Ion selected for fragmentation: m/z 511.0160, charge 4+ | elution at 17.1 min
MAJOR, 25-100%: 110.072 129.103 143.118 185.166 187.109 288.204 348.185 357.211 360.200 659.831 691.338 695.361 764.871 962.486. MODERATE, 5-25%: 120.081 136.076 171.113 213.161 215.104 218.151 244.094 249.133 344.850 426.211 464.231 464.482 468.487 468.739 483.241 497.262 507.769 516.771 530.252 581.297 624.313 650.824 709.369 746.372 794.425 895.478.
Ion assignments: 110.072: Imm-H, 120.081: Imm-F, 136.076: Imm-Y, 143.118: a2, 171.113: b2, 187.109: internal DV-CO, 215.104: internal DV, 249.133: y4++, 344.850: y9+++, 348.185: y6++, 360.200: y3, 468.487: y16++++, 468.739: y16++++ isotope, 497.262: y4, 507.769: y9-H2O++, 516.771: y9++, 581.297: y10++, 624.313: b11++, 691.338: y12++, 695.361: y6, 764.871: y13++, 794.425: y7, 895.478: y8
ID: AVKDVFGYEHTVPTHQGR - 0.99
Modifications: none | Molecular formula: C91H137N27O27 | Monoisotopic mass: 2040.0177 Da | Matched intensity: 60% | Backbone bonds with an ion: 10 of 17 | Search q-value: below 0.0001 | From protein: Tryptophanase (tnaA, Q729Z3) | Residues: 83-100

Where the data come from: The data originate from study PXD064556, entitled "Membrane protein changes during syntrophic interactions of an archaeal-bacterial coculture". Species in the dataset: Nitratidesulfovibrio vulgaris str. Hildenborough and Methanococcus maripaludis S2. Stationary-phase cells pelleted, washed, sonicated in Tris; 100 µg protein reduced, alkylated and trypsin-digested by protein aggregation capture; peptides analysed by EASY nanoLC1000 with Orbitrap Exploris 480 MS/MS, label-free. The sample: material: whole cells; medium: CCMA medium, anaerobic, 37 °C; time: stationary phase. The proteins had been digested by trypsin. Acquisition details: instrument Orbitrap Exploris 480, fragmentation HCD.